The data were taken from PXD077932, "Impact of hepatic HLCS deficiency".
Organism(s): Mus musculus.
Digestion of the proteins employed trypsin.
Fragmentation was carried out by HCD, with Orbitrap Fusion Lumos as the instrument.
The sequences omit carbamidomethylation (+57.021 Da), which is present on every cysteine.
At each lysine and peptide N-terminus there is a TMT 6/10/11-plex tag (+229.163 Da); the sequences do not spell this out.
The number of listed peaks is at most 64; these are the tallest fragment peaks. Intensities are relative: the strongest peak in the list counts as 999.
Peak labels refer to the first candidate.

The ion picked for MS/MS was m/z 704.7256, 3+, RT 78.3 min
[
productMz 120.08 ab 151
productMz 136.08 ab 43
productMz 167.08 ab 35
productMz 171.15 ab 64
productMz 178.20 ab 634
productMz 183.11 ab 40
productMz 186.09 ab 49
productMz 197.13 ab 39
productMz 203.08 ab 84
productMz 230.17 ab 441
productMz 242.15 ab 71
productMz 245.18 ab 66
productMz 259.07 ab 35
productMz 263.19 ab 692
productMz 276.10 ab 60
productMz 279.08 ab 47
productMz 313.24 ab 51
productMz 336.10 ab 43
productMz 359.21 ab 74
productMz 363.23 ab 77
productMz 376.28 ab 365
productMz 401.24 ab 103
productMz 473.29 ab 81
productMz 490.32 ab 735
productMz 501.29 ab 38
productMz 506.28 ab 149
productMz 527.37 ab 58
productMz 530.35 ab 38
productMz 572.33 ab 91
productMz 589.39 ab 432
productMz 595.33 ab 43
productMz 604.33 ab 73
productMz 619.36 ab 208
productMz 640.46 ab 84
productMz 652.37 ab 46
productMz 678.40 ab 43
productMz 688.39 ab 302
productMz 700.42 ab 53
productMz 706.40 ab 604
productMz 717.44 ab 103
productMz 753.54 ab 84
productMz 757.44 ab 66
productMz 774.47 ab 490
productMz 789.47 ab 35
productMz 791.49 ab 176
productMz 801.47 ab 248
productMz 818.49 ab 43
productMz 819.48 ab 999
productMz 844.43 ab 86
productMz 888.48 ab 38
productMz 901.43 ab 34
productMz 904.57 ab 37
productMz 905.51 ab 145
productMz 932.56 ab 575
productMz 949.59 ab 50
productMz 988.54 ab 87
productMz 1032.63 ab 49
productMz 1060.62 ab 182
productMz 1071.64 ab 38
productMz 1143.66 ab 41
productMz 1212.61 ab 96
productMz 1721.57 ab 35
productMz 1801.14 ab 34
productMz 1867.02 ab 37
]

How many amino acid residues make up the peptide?
The peptide is 14 residues long.

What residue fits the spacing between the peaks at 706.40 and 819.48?
The gap comes to 113.08. The residue that fits is leucine or isoleucine (L/I), residue mass 113.08.

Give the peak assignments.
376.28	y1 +K
490.32	y2 +N
589.39	y3 +V
717.44	y4 +Q
774.47	y5 +G
905.51	y6 +M
359.21	b1 +E
506.28	b2 +F
619.36	b3 +L
706.40	b4 +S
819.48	b5 +L
932.56	b6 +L
1060.62	b7 +Q
473.29	y2-NH3
700.42	y4-NH3
757.44	y5-NH3
888.48	y6-NH3
988.54	y7-CH4SO
688.39	b4-H2O
801.47	b5-H2O
1143.66	b8-CH4SO
678.40	a4
791.49	a5
904.57	a6
1032.63	a7
186.09	internal GQ
242.15	internal LQ
276.10	internal QM(+15.99)
279.08	internal M(+15.99)M
336.10	internal M(+15.99)MG
120.08	immonium F
230.17	whole tag

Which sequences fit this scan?
EFLSLLQM(+15.99)MGQVNK, secure

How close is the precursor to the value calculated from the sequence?
Theoretical m/z = 704.7248, thus error = +1.2 ppm.